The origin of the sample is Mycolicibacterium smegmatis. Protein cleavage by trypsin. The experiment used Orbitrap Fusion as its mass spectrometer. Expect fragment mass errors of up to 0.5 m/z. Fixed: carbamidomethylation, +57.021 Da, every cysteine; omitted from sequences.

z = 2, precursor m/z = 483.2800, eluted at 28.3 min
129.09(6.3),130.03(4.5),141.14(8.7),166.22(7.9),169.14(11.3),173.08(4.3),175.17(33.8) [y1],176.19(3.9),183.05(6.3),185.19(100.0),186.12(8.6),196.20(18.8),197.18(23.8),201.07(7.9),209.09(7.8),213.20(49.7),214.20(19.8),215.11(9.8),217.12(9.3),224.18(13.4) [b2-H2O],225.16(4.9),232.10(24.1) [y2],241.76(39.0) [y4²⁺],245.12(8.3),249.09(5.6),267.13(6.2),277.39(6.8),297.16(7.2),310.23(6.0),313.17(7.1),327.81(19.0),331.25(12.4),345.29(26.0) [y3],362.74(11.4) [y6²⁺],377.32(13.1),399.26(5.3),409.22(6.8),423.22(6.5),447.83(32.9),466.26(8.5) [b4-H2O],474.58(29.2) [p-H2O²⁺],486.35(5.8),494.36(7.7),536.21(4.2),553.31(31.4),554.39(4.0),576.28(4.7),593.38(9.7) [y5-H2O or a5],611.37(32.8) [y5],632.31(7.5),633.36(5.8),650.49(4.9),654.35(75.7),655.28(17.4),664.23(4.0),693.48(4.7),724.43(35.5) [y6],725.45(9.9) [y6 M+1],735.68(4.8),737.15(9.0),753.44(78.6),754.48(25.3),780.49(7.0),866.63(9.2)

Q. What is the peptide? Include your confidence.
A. QLIEHLGR [99%]

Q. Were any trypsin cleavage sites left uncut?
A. No site was missed.

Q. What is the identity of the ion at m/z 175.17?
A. The ion y1 gives the peak at m/z 175.17; it corresponds to the last residue (R), charge 1+.